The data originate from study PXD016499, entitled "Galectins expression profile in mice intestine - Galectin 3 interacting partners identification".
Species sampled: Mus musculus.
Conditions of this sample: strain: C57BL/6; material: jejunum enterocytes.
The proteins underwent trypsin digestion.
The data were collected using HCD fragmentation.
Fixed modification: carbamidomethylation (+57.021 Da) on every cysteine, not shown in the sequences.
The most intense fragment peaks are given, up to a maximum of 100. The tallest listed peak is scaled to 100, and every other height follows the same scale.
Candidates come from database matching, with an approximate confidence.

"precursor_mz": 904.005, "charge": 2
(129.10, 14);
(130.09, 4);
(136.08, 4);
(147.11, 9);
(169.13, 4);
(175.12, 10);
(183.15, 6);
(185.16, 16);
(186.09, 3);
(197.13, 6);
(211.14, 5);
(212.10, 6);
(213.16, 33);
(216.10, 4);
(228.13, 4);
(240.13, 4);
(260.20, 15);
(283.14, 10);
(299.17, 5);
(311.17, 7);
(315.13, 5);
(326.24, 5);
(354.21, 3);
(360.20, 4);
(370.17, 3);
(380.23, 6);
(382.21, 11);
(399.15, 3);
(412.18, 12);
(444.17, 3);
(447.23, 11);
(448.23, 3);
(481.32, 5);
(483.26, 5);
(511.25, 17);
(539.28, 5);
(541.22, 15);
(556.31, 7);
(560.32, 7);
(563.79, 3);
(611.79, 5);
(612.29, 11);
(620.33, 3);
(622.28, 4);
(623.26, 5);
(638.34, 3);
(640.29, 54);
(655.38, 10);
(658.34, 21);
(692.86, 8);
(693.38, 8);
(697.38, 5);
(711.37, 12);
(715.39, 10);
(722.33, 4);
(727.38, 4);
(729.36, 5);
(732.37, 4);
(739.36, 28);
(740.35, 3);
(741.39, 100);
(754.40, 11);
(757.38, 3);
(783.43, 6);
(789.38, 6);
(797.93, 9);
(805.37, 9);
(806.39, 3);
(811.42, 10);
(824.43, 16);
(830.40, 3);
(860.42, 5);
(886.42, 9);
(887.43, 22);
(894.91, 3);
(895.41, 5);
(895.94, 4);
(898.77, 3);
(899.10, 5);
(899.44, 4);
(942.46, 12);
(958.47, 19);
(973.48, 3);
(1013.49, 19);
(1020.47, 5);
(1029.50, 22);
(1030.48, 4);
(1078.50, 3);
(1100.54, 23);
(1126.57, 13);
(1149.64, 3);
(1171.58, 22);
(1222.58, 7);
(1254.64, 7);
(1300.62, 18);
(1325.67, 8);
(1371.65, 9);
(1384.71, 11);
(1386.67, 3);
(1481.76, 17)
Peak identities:
ion	m/z
y1	147.11
y2	260.20
y6	658.34
y7	789.38
y8	860.42
y13	1384.71
y13++	692.86
y14	1481.76
y14++	741.39
y15++	797.93
b2	213.16
b3	326.24
y1-H2O	129.10
y1-NH3	130.09
y14-H2O++	732.37
a2	185.16
internal PPGK	380.23
internal PGED	399.15
Candidate: VILPPGKELAMPGEDLK
Est. probability: 0.99
Could also be: nothing close
Share of listed intensity explained: 29%
Cleavages seen: 8 of 16
Protein match: Elongation factor Tu, mitochondrial (Tufm, Q8BFR5)
Protein's organism: Mus musculus
Neutral mass: 1805.995 Da
Likely co-fragmented peptide: KENALVQMADASQAQLAMNHLSGQR (3+, m/z 904.45): y1 175.12, y3 360.20, y4 447.23, b5 556.31, y5 560.32, b6 655.38, y6 697.38, b7 783.43, y7 811.42, y8 942.46, y9 1013.49, b10 1100.54, y10 1126.57, b11 1171.58, y11 1254.64, y12 1325.67, b13 1386.67